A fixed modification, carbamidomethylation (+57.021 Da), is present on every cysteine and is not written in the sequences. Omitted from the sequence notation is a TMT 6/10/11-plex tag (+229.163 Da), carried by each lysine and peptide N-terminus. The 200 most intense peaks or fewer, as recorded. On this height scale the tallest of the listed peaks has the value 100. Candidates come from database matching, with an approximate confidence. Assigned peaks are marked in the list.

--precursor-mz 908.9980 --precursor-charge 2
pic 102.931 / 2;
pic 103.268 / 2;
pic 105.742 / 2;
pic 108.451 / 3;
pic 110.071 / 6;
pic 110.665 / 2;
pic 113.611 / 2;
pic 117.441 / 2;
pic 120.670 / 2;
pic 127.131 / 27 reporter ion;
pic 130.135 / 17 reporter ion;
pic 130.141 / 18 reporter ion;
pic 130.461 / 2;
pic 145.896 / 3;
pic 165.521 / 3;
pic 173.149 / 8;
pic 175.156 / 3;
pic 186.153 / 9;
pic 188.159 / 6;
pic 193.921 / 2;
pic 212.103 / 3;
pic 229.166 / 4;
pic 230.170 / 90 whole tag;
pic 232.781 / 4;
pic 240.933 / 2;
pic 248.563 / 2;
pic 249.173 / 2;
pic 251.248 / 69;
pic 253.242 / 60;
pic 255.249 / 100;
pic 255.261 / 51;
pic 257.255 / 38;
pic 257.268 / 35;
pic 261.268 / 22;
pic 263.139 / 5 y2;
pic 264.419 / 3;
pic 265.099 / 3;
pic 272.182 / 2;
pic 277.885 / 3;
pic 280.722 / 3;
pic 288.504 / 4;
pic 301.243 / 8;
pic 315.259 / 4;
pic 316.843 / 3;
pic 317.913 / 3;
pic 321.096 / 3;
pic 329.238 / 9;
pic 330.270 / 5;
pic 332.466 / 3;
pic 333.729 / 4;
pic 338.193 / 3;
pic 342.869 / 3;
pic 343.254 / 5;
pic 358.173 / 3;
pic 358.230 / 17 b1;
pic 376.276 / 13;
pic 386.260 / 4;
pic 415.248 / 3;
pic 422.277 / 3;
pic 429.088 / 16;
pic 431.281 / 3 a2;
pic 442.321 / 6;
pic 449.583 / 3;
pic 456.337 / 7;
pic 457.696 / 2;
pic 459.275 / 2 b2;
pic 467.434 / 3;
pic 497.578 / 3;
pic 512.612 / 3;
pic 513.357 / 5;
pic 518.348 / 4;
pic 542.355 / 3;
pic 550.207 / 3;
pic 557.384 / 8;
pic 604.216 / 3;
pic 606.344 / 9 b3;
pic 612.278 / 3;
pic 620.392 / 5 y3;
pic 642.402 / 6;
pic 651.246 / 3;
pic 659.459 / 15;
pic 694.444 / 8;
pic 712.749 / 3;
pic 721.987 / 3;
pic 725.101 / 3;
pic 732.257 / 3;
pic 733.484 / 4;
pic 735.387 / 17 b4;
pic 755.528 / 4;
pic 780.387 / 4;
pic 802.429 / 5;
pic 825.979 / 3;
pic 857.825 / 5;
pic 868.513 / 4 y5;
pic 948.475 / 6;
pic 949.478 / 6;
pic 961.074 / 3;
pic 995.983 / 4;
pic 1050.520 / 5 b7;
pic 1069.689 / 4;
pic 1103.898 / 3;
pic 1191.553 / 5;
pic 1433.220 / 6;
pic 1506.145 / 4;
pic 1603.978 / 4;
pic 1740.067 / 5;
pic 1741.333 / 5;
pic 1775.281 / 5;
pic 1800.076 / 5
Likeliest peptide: QTFEVDTFKPF (confidence 0.70) or anything else (confidence 0.30)
Neutral mass: 1815.981 Da

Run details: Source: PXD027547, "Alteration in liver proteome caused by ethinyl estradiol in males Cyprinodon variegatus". Sample origin: Cyprinodon variegatus. The sample: run type: fraction series; material: liver; sex: male; TMT mix: 5 ethinyl estradiol 100 ng/L pools and 5 solvent control (DMSO) pools; time: 7 days exposure. Digestion: trypsin. Instrument | LTQ Orbitrap Elite.